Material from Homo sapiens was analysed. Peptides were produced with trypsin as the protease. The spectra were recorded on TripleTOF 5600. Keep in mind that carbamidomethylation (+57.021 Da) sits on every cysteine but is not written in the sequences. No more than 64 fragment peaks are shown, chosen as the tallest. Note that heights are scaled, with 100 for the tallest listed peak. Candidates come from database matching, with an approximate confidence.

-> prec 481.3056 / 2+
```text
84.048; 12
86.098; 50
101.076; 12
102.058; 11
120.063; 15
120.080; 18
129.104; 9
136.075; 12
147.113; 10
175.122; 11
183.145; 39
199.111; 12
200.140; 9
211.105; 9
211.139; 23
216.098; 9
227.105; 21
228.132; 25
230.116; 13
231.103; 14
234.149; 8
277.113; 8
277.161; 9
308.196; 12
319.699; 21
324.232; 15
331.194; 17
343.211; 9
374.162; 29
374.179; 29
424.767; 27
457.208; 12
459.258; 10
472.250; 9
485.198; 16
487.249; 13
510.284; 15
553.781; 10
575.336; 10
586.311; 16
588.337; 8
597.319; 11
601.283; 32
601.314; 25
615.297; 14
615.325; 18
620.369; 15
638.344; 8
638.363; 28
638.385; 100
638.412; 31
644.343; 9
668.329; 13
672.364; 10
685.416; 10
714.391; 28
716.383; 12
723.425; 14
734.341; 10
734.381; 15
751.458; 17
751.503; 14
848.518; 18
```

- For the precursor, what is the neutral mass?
  960.597 Da; that is (m/z − 1.00728) times 2.

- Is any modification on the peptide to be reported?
  The answer is no.

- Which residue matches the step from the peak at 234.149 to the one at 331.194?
  Delta = 97.045; match: proline (P) (residue mass 97.053).

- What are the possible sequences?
  IPIPPLPSK
Estimated probability: 98%

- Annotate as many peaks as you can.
  638.385 [y6] | 86.098 [L/I immonium] | 424.767 [y8²⁺] | 319.699 [y6²⁺] | 848.518 [y8] | 331.194 [y3] | 751.458 [y7] | 324.232 [b3] | 620.369 [y6-H2O] | 308.196 [int. PIP] | 147.113 [y1] | 129.104 [y1-H2O] | 234.149 [y2]

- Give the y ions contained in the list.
  y1, y2, y3, y6, y7 and y8.

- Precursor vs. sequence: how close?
  Error -4.3 ppm vs. calculated m/z 481.3077.